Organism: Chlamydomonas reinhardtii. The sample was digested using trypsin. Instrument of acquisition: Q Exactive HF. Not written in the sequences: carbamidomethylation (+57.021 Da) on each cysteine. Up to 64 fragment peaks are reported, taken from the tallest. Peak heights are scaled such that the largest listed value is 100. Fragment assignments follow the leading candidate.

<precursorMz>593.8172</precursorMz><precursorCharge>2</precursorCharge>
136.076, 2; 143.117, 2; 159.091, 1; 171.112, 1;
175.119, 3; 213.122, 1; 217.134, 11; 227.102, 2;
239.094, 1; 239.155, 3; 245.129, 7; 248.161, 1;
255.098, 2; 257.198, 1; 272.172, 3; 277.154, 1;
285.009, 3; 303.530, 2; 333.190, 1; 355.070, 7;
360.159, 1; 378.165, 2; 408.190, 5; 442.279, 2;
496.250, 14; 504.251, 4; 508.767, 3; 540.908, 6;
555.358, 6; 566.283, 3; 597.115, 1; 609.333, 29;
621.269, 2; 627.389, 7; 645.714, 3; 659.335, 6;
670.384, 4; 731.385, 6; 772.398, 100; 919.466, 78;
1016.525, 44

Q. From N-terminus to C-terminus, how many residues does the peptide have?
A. Length: 10 residues.

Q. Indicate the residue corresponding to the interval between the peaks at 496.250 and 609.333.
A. Gap 113.083: leucine or isoleucine (L/I), residue mass 113.084.

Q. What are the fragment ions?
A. y1+ at 175.12, y3+ at 333.19, y4+ at 496.25, y5+ at 609.33, y6+ at 772.40, y7+ at 919.47, y8+ at 1016.53, y8++ at 508.77, b2+ at 171.11, a2+ at 143.12, internal PF-CO at 217.13, internal PF at 245.13, internal YL at 277.15, internal PFY at 408.19, Y immonium at 136.08

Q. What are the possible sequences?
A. GIPFYLYTGR (confidence 99%)

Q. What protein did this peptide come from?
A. Tryptophan--tRNA ligase, cytoplasmic (CHLRE_12g522350v5, A8J5U1), residues 89 to 98.

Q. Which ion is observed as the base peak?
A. What appears at m/z 772.398 is y6+, namely the last 6 residues (YLYTGR), charge 1+.

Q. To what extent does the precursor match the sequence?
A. The calculated m/z comes out at 593.8164, for an error of +1.3 ppm.